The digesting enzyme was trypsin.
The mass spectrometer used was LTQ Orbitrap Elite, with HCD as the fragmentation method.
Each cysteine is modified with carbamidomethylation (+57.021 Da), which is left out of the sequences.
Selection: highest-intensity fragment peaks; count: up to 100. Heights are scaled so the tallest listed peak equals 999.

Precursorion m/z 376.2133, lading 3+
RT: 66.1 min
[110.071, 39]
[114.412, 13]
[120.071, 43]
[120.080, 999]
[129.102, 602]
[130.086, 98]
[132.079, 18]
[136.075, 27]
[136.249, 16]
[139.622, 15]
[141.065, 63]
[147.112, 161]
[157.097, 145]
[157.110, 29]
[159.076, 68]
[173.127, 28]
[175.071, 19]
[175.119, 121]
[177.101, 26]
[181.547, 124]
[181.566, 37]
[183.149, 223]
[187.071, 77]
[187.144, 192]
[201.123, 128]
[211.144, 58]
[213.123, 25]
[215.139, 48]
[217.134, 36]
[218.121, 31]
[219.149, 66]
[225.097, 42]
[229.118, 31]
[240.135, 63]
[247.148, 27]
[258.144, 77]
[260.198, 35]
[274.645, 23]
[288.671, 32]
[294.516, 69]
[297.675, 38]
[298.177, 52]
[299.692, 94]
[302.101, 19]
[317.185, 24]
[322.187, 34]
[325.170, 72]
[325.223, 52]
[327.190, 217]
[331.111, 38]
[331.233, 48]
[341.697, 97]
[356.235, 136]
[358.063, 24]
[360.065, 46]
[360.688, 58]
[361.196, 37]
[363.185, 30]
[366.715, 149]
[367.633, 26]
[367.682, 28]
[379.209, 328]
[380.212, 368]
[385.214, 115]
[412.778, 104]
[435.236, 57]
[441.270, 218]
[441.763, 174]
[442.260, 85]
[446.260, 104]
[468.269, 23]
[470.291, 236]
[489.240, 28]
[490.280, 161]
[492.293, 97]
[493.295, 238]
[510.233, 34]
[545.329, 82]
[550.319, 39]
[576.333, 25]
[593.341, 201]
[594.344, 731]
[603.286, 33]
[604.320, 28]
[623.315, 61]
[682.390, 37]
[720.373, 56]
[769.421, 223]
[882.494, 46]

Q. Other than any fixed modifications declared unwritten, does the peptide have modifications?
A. No, there is none to report.

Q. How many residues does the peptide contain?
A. 10 residues long.

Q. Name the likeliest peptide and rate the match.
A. FPLSHVDALK
Probability: 99%
Other possibilities: n/a

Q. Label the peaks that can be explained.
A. y1 (147.112), y2 (260.198), y3 (331.233), y4 (446.260), y5 (545.329), y6 (682.390), y6^2+ (341.697), y7 (769.421), y7^2+ (385.214), y8 (882.494), y8^2+ (441.763), y9^2+ (490.280), y9^3+ (327.190), y1-H2O (129.102), y1-NH3 (130.086), a2 (217.134), int PLS (298.177), int PLSH (435.236), H immonium (110.071), F immonium (120.080)